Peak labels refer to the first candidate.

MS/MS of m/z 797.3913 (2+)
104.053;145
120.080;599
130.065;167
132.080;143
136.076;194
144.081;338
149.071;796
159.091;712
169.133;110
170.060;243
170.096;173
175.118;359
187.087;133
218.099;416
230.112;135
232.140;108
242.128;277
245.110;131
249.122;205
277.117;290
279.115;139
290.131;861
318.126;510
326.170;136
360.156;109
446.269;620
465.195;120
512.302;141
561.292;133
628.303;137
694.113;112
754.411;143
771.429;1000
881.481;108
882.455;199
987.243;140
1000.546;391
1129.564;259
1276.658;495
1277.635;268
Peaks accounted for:
y(1)+ +R: 175.118
y(2)+ +G: 232.140
y(4)+ +TL: 446.269
y(5)+ +D: 561.292
y(7)+ +PL: 771.429
y(9)+ +TQ: 1000.546
y(10)+ +E: 1129.564
y(11)+ +F: 1276.658
b(2)+ +WM: 318.126
b(3)+ +F: 465.195
y(7)-NH3+: 754.411
y(8)-H2O+: 881.481
y(8)-NH3+: 882.455
a(2)+: 290.131
internal TQ: 230.112
internal FE-CO: 249.122
internal FE: 277.117
internal MF: 279.115
internal PLD: 326.170
Imm-M: 104.053
Imm-F: 120.080
Imm-W: 159.091
Top hit: WMFETQPLDTLGR, probability 0.99
PTMs: none; Theoretical neutral mass: 1592.7657 Da; Precursor mass error: +1.5 ppm; Cleavages seen: 8 of 12; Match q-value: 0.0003; Protein match: Xin actin-binding repeat-containing protein 1 (Xirp1, O70373); Residues: 518-530; Taxon: Mus musculus; Precursor neutral mass: 1592.768 Da; Stretches of unproven order: W1-M2, T5-Q6, P7-L8, T10-L11

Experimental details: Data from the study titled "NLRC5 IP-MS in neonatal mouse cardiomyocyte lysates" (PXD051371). Sample from Mus musculus. Cleaved with trypsin. These are HCD spectra acquired on Q Exactive HF.